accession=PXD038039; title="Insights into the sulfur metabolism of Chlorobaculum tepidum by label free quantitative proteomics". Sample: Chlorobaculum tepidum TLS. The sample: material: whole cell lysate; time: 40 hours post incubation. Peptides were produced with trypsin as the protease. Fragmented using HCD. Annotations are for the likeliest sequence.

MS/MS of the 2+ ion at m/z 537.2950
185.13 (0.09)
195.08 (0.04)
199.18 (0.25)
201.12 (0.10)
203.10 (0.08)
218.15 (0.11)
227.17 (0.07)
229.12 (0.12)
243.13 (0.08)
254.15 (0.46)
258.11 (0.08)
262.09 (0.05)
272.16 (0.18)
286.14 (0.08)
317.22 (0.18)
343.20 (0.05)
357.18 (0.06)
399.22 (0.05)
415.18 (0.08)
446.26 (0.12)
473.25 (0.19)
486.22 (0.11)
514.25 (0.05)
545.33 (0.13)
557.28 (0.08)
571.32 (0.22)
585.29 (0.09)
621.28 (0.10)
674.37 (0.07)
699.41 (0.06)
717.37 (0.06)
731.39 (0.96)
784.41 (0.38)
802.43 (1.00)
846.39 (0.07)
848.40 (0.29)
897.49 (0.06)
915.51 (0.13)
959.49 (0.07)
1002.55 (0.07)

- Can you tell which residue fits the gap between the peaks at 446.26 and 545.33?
  The two peaks differ by 99.07; this matches valine (V), residue mass 99.07.

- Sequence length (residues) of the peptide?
  It contains 11 residues.

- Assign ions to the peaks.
  internal LA at 185.13 | y2-17 at 201.12 | y2 at 218.15 | internal EV at 229.12 | b3-18 at 254.15 | internal AGE at 258.11 | b3 at 272.16 | internal GEV at 286.14 | y3 at 317.22 | b4 at 343.20 | internal AGEV at 357.18 | internal VEVA at 399.22 | internal GEVE at 415.18 | y4 at 446.26 | y5 at 545.33 | y6 at 674.37 | y7 at 731.39 | y8 at 802.43 | y9 at 915.51 | y10 at 1002.55

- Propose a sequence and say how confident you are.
  - ASLAGEVEVAK 99%